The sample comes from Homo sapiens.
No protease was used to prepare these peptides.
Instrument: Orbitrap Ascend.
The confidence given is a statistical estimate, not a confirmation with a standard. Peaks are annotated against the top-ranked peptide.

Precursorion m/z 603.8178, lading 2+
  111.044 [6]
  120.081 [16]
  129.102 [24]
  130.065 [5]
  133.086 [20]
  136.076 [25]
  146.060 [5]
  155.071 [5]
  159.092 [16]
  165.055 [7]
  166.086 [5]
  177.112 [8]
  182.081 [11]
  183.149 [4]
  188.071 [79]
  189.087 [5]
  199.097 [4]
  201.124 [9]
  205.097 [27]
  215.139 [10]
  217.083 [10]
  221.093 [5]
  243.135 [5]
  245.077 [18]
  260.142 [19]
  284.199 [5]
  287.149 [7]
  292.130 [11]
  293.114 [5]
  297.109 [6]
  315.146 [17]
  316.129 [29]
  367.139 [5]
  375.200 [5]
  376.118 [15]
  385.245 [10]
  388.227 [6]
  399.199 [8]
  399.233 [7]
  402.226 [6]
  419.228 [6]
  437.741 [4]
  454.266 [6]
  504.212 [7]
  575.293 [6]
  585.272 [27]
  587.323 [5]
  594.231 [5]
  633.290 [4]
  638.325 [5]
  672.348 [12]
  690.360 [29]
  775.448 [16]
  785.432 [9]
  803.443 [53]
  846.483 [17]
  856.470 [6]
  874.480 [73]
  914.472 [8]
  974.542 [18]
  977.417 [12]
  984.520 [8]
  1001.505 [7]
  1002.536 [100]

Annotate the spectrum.
m/z 1002.536: b8
m/z 874.480: b7
m/z 803.443: b6
m/z 316.129: y2-NH3
m/z 690.360: b5
m/z 205.097: y1
m/z 136.076: imm(Y)
m/z 974.542: a8
m/z 315.146: y2-H2O
m/z 846.483: a7
m/z 775.448: a6
m/z 159.092: imm(W)
m/z 672.348: b5-H2O
m/z 292.130: internal-QY
m/z 215.139: a2
m/z 785.432: b6-H2O
m/z 984.520: b8-H2O
m/z 399.233: b3
m/z 856.470: b7-H2O
m/z 402.226: b6++
m/z 243.135: b2
m/z 437.741: b7++

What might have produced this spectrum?
EIRQYLAQW
P(correct): 99%

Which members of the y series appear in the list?
y1.

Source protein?
Signal transducer and activator of transcription 1-alpha/beta (STAT1, P42224), residues 29 to 37.

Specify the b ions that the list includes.
b2, b3, b5, b6, b7 and b8.